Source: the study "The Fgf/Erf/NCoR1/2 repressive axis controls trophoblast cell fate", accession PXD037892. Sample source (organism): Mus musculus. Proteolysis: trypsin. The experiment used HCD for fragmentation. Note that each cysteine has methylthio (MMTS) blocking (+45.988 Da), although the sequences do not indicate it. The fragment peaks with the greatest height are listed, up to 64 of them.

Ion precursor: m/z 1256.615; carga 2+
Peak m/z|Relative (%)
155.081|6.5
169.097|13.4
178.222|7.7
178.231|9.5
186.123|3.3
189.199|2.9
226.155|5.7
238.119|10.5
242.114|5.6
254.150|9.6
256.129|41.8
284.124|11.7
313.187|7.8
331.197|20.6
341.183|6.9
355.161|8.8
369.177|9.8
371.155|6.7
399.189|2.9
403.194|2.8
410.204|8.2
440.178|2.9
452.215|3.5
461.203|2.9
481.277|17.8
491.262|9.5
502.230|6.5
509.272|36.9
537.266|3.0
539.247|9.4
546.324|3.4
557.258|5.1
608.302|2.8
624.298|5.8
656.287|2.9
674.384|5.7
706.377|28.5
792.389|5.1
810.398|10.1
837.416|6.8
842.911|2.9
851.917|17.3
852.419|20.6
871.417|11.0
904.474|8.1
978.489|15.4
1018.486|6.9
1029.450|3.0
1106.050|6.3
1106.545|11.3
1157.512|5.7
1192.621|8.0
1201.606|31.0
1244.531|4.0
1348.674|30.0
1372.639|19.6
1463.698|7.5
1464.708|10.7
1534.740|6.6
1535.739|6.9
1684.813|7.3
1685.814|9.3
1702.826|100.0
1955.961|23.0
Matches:
- DSVPASPGVPAADFPAETEQSKPSK [0.99]
Modified residues: none
Formula: C109H170N28O40
Matched intensity: 76%
Bond coverage: 12 of 24
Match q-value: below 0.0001
From protein: DNA topoisomerase 2-alpha (Top2a, Q01320)
Position in protein: 1383-1407
Taxon: Mus musculus
Observed mass: 2511.215 Da
Order not shown by the fragments: D1-V3, A5-S6, P7-V9, P10-A11, P15-E17, T18-E19, S21-K22, P23-K25
Fragment ions: 1702.826 = y16, 256.129 = int(PAS), 509.272 = int(PASPGV), 1201.606 = y11, 1348.674 = y12, 1955.961 = y19, 331.197 = y3, 852.419 = y16++ isotope, 851.917 = y16++, 978.489 = b11, 169.097 = int(PA), 284.124 = b3-H2O, 1106.545 = y22++ isotope, 1464.708 = y13 isotope, 238.119 = int(PAS-H2O), 810.398 = b9, 254.150 = int(PGV), 539.247 = b6-H2O, 1685.814 = y16-NH3, 355.161 = int(PAAD), 410.204 = int(PASPG), 904.474 = y8, 313.187 = y3-H2O, 1463.698 = y13, 1684.813 = y16-H2O, 1535.739 = y14 isotope, 341.183 = int(SPGV), 1534.740 = y14, 155.081 = int(PG), 502.230 = int(PAADF), 1106.050 = y22++, 226.155 = int(KP), 674.384 = y6, 242.114 = int(SPG), 557.258 = b6, 792.389 = b9-H2O, 452.215 = b5-H2O, 546.324 = y5, 842.911 = y16-H2O++, 399.189 = b4, 656.287 = int(PAETEQ)